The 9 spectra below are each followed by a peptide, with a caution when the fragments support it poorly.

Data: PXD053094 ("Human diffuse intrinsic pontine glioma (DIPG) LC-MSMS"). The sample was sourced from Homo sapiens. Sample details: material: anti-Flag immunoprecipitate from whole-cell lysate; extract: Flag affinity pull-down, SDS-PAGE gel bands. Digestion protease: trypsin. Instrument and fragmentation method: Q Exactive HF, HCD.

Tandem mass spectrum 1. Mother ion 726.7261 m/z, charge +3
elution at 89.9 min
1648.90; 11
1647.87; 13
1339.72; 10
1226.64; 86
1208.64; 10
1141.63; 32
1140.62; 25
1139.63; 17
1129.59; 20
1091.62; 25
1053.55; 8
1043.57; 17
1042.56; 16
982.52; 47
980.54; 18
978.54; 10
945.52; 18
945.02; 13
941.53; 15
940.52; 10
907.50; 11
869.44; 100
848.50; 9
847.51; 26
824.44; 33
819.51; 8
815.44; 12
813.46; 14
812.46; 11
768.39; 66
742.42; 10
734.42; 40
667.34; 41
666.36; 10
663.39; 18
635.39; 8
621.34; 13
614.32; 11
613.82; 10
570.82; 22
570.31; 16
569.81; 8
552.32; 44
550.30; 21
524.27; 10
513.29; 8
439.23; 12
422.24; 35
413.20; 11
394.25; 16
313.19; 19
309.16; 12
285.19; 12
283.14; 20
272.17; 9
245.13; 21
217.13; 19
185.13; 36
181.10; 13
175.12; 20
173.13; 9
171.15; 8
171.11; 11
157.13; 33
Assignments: {"y1": 175.12, "y3": 439.23, "y4": 552.32, "y5": 667.34, "y6": 768.39, "y7": 869.44, "y8": 982.52, "y9": 1129.59, "y10": 1226.64, "y10++": 613.82, "y11": 1339.72, "b2": 185.13, "b4": 313.19, "y10-H2O": 1208.64, "a2": 157.13, "a4": 285.19, "int. GL": 171.11, "int. PF-CO": 217.13, "int. PF": 245.13, "y10++ isotope": 614.32}
Rank 1: IAAGLPM(+57.02)AGIPFLTTDLTYR (40%); (+57.02)-IAAGLPMAGIPFLTTDLTYR (15%)
Positional isomers that this scan does not fully resolve.

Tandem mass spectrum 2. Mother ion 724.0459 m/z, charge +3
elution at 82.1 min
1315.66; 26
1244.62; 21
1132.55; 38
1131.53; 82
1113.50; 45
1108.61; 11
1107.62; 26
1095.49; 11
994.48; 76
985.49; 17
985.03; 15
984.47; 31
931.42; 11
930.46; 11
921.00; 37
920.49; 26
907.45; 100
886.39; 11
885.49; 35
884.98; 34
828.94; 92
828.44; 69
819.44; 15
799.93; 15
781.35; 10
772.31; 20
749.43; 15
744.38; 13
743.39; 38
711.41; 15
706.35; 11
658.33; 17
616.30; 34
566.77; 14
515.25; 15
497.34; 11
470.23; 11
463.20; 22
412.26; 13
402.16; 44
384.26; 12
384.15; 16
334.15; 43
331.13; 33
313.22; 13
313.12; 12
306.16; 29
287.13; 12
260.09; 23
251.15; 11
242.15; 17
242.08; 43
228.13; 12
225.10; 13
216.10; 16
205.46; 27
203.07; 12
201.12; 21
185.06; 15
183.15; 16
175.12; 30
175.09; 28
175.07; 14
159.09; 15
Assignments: {"y1": 175.12, "y7": 907.45, "y8": 994.48, "y9": 1131.53, "y10": 1244.62, "y11": 1315.66, "y11++": 658.33, "y13++": 743.39, "y14++": 799.93, "y15++": 828.44, "y16++": 884.98, "y17++": 920.49, "b2": 203.07, "b3": 260.09, "b4": 331.13, "b5": 402.16, "b6": 515.25, "y15-H2O++": 819.44, "b2-H2O": 185.06, "b3-H2O": 242.08, "b4-H2O": 313.12, "b5-H2O": 384.15, "a2": 175.07, "int. SGA": 216.10, "int. HS": 225.10, "int. QV": 228.13, "int. ALG": 242.15, "int. LH": 251.15, "int. SGAA": 287.13}
Rank 1: DSGAALGLGIALHSPC(+71.04)YAQVR (70%)

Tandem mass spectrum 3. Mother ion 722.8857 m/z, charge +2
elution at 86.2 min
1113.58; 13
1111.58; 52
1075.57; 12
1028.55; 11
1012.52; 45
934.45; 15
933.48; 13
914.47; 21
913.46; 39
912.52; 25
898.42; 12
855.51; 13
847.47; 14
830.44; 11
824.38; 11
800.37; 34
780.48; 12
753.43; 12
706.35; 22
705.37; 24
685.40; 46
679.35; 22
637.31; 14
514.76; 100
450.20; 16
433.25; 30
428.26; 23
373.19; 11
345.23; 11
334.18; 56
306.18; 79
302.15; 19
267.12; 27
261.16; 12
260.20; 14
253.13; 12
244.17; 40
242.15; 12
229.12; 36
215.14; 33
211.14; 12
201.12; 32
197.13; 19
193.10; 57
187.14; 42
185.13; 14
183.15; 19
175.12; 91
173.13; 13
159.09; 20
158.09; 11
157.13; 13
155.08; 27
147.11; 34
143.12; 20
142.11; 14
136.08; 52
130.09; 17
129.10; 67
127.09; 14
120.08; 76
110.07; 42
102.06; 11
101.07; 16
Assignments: {"y1": 175.12, "y5": 637.31, "y6": 800.37, "y7": 913.46, "y8": 1012.52, "y9": 1111.58, "b2": 334.18, "b3": 433.25, "y1-NH3": 158.09, "a1": 193.10, "a2": 306.18, "imm. Y": 136.08}
Rank 1: (+57.02)-YLVVLYYNANR (65%)

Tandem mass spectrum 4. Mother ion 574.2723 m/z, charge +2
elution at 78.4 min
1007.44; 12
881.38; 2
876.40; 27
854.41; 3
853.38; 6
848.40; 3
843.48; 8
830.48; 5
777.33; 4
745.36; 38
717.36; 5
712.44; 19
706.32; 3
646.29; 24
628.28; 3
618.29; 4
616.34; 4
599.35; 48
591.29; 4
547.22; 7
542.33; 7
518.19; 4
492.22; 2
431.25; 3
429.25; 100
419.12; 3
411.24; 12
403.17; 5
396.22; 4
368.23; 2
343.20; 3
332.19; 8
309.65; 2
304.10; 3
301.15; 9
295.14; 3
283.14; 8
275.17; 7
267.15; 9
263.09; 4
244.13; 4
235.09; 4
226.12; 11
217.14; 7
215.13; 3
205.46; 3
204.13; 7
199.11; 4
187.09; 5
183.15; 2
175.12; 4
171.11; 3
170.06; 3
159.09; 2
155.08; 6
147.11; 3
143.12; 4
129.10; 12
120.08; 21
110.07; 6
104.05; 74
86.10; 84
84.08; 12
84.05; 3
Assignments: {"y1": 147.11, "y4": 492.22, "y5": 591.29, "y6": 706.32, "y7": 853.38, "b2": 295.14, "y1-H2O": 129.10, "y2-NH3": 244.13, "a2": 267.15, "imm. K-NH3": 84.08, "imm. F": 120.08}
Rank 1: FFFDVGC(+71.04)NK (35%)

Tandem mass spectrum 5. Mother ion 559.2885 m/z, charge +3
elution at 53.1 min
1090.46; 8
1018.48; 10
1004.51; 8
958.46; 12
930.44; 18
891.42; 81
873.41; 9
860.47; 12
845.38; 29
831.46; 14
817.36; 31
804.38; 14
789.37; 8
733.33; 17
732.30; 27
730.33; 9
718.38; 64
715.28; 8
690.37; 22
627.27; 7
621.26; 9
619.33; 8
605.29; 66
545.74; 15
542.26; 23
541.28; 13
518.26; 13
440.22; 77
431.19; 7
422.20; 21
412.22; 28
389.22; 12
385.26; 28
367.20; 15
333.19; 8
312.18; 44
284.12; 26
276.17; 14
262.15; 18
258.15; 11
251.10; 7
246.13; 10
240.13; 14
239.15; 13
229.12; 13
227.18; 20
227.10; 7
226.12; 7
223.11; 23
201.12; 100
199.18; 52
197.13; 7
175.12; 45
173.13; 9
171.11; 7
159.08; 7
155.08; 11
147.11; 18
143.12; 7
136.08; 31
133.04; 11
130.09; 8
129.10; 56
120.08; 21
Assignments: no assignments
Rank 1: unknown

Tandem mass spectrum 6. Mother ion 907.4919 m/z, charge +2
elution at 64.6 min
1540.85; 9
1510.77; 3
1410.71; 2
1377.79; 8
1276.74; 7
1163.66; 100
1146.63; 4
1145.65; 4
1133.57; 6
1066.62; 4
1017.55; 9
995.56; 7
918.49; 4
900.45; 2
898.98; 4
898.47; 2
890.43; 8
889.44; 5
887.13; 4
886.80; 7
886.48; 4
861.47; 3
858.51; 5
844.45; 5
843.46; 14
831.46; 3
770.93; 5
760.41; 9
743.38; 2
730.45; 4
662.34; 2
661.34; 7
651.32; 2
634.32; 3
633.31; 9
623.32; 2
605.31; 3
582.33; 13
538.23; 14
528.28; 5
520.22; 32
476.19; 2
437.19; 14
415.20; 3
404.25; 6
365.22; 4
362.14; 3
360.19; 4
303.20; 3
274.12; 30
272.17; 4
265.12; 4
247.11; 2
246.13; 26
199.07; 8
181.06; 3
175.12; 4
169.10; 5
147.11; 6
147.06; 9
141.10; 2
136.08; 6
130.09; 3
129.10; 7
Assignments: {"y1": 147.11, "y3": 303.20, "y4": 404.25, "y7": 730.45, "y8": 858.51, "y9": 995.56, "y11": 1163.66, "y11++": 582.33, "y12": 1276.74, "y13": 1377.79, "y14": 1540.85, "y14++": 770.93, "b2": 274.12, "b3": 437.19, "b4": 538.23, "b5": 651.32, "y1-H2O": 129.10, "y1-NH3": 130.09, "y11-H2O": 1145.65, "y11-NH3": 1146.63, "b4-H2O": 520.22, "b5-H2O": 633.31, "a1": 147.06, "a2": 246.13, "a5": 623.32, "prec-NH3++": 898.98, "int. PA-CO": 141.10, "int. PA": 169.10, "int. YT-H2O": 247.11, "int. YT": 265.12, "int. PAHQNL": 661.34, "imm. Y": 136.08}
Rank 1: C(+71.04)VYTIPAHQNLVTGVK (75%)

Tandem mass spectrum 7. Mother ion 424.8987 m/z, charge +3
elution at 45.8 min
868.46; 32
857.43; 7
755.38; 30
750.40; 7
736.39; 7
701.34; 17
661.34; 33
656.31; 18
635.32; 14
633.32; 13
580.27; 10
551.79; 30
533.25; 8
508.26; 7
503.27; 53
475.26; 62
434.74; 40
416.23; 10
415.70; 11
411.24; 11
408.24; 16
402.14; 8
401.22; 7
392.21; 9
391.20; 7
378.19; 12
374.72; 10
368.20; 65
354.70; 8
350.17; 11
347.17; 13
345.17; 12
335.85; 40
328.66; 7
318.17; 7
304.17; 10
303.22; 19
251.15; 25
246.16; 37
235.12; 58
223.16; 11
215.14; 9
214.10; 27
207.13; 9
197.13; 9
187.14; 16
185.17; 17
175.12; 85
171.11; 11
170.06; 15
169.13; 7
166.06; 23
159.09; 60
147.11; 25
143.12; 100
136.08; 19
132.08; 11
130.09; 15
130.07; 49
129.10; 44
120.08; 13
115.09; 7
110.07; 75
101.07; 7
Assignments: {"y1": 175.12, "y2": 246.16, "y5": 656.31, "y5++": 328.66, "y6": 755.38, "y6++": 378.19, "y7": 868.46, "y7++": 434.74, "y8++": 503.27, "y8+++": 335.85, "y9++": 551.79, "y9+++": 368.20, "b2": 171.11, "a2": 143.12, "imm. H": 110.07}
Rank 1: GIPHLVTH(+57.02)DAR (55%); GIPHLVTHD(+57.02)AR (15%)
Positional isomers that this scan does not fully resolve.

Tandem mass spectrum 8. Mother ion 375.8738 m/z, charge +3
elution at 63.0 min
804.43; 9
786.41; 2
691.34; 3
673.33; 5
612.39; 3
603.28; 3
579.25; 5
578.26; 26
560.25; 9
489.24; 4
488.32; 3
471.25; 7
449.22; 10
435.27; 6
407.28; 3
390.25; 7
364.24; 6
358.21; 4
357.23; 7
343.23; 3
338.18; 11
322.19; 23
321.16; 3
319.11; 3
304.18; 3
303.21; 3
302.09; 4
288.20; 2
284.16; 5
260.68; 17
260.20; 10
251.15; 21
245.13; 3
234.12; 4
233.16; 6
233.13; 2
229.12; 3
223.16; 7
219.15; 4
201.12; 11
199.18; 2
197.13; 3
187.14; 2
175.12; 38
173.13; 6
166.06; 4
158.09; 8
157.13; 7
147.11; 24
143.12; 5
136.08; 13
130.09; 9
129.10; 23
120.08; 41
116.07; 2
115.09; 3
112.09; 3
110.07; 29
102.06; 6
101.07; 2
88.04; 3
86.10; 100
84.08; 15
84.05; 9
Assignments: {"y1": 175.12, "y2": 338.18, "y3": 449.22, "y4": 578.26, "y5": 691.34, "y6": 804.43, "y7++": 471.25, "b3": 322.19, "b4": 435.27, "y1-NH3": 158.09, "y2-NH3": 321.16, "y4-H2O": 560.25, "y5-H2O": 673.33, "y6-H2O": 786.41, "b3-H2O": 304.18, "a2": 157.13, "a4": 407.28, "int. LH-CO": 223.16, "int. LH": 251.15, "int. LHL": 364.24, "imm. E-H2O": 84.05, "imm. L/I": 86.10, "imm. E": 102.06, "imm. H": 110.07, "imm. R-NH3": 112.09, "imm. Y": 136.08}
Rank 1: ALHLLEE(-18.01)YR (70%); ALHLLE(-18.01)EYR (20%)
Positional isomers that this scan does not fully resolve.
From protein: Disks large homolog 1 (DLG1, Q12959)

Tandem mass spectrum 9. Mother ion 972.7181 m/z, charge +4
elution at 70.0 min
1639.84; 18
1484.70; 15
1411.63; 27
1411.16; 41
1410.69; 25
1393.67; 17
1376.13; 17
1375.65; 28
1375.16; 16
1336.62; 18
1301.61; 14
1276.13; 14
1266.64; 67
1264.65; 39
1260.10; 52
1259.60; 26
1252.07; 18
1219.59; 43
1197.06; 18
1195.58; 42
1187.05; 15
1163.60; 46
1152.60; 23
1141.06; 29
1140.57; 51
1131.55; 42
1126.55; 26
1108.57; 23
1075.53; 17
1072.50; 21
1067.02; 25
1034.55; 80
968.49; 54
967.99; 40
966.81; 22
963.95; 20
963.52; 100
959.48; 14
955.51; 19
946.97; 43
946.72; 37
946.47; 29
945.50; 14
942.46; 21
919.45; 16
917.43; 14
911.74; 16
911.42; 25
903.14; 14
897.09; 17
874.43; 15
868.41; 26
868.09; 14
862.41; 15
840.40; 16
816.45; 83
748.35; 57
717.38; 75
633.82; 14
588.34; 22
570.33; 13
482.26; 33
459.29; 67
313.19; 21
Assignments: {"y4": 459.29, "y5": 588.34, "y6": 717.38, "y7": 816.45, "y8": 963.52, "y8++": 482.26, "y9": 1034.55, "y10": 1163.60, "y11": 1264.65, "b6": 748.35, "b8": 942.46, "b10": 1152.60, "b11": 1266.64, "b11++": 633.82, "b14": 1639.84, "y5-H2O": 570.33, "int. PSK": 313.19}
Rank 1: NGSFWRPPPLNPYLH(+57.02)GMSEEQETEAFVEEPSKK (15%); NGSFWRPPPLNPYLHGMSEEQE(+57.02)TEAFVEEPSKK (5%); NGSFWRPPPLNPYLHGMSE(+57.02)EQETEAFVEEPSKK (5%); NGSFWRPPPLNPYLHGMSEE(+57.02)QETEAFVEEPSKK (5%)
Positional isomers that this scan does not fully resolve.